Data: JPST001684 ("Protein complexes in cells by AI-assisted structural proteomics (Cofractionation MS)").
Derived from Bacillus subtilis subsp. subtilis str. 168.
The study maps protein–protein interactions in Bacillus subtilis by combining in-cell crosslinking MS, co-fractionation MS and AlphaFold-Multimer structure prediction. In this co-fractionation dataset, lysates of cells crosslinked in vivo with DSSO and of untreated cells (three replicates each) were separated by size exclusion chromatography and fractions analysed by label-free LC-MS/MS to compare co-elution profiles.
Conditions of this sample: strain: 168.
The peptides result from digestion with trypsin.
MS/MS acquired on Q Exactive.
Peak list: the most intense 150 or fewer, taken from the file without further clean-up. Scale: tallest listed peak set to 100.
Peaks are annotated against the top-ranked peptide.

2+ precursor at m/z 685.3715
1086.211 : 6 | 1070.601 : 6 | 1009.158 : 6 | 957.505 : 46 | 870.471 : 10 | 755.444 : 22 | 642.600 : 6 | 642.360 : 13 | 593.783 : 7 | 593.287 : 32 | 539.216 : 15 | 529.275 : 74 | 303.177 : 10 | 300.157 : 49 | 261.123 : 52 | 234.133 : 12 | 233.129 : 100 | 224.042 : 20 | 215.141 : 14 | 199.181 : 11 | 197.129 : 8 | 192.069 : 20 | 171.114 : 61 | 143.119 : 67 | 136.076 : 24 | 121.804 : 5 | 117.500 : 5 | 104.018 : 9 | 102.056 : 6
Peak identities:
- imm(E), 102.056
- a2, 143.119
- b2, 171.114
- b3, 300.157
- y2, 303.177
- y4, 529.275
- y5, 642.360
- y6, 755.444
- y7, 870.471
- y8, 957.505
Likeliest peptide: GIEISN(deam)LLPEQR
Estimated probability: 0.99
Precursor mass error: +2.6 ppm
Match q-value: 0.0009
Protein match: Pyridoxal 5'-phosphate synthase subunit PdxS (pdxS, P37527)
Residues: 277-288
Measured neutral mass: 1368.728 Da